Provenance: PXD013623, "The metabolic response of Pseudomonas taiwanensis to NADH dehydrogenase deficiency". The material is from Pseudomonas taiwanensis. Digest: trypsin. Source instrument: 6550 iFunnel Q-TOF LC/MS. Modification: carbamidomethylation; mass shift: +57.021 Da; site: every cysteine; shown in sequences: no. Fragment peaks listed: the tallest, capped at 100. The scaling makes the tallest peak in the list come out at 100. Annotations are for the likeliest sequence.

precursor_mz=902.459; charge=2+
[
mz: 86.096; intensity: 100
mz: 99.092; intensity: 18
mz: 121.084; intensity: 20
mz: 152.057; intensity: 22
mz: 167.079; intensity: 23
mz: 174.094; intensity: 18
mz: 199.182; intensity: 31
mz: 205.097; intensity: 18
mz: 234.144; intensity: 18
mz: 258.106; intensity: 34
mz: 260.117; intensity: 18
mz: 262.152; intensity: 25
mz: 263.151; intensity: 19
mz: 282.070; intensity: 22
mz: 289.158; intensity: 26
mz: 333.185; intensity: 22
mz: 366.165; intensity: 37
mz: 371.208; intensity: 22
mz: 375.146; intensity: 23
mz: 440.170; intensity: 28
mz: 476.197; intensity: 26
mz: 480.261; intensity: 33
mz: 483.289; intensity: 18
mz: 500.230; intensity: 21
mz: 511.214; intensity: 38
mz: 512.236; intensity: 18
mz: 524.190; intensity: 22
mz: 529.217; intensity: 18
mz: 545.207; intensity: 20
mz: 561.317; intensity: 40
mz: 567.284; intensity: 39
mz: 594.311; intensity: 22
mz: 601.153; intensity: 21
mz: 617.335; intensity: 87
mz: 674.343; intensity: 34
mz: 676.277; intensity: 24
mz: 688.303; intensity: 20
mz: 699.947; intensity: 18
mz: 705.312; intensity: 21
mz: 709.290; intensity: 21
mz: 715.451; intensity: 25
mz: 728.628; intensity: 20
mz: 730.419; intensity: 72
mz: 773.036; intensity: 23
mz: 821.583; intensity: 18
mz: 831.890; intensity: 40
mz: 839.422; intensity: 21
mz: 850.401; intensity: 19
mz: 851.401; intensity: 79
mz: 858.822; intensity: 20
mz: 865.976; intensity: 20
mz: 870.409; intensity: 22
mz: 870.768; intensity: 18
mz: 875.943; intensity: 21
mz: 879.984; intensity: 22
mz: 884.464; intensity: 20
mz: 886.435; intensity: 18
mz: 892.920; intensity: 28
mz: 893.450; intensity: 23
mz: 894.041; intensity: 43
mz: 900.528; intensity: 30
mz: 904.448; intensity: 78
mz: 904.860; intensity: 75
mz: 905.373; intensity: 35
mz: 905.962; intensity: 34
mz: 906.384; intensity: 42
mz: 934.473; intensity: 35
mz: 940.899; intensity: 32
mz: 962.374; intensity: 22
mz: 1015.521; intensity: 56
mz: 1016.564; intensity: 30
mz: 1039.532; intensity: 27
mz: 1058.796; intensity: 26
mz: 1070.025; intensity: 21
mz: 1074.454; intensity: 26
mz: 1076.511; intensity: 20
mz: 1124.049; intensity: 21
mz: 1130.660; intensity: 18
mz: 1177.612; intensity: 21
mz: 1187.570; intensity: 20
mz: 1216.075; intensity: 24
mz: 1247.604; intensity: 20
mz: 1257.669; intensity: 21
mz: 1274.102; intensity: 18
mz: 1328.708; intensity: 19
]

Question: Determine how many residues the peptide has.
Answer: Residues: 18.

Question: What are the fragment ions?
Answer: y2+ (262.152), y3+ (333.185), y6+ (617.335), y7+ (730.419), y9+ (900.528), y12+ (1257.669), y13+ (1328.708), b4+ (375.146), b5+ (476.197), b7+ (676.277), b12+ (1187.570), b6-H2O+ (529.217), parent-H2O++ (893.450), immonium L/I (86.096)

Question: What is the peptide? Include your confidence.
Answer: TADSTAEIDGLLGNLASR, probability 0.99